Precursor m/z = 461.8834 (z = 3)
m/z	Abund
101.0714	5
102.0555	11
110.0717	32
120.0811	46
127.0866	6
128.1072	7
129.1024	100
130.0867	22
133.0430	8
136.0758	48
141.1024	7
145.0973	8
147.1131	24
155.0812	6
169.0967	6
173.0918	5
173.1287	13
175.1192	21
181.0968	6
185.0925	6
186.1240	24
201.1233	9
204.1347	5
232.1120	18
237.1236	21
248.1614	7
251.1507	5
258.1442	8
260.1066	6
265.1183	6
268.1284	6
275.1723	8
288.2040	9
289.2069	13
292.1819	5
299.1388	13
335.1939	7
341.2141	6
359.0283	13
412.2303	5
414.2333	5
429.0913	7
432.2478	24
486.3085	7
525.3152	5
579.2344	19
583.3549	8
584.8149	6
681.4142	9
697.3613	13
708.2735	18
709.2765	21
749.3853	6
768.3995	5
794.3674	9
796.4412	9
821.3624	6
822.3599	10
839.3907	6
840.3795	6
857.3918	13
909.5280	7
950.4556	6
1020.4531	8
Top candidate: VTYYC[+57.0215]GVEHQK (confidence 0.99)
Chemical formula: C61H90N16O19S
Cleavages seen: 7 of 10
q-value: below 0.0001
From protein: MYND-type domain-containing protein (DPMN_125970, A0A9D4GZ69)
Location: 32-42
Precursor neutral mass: 1382.628 Da
Assigned peaks: 129.1024 y1-H2O, 136.0758 Y immonium, 110.0717 H immonium, 147.1131 y1, 130.0867 y1-NH3, 857.3918 y7, 173.1287 a2, 697.3613 y6, 102.0555 E immonium, 201.1233 b2, 133.0430 C(cam) immonium, 1020.4531 y8, 275.1723 y2, 258.1442 y2-NH3, 839.3907 y7-H2O, 101.0714 Q immonium, 412.2303 y3
Probable second peptide in the scan: RC[+57.0215]FDELKPSTK [z=3] - 248.1614 y2, 335.1939 y3, 432.2478 y4, 579.2344 b4, 708.2735 b5, 821.3624 b6

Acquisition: Species sampled: Dreissena rostriformis bugensis. Recorded for this sample: material: digestive gland. Protease used: trypsin. MS instrument: Q Exactive HF-X.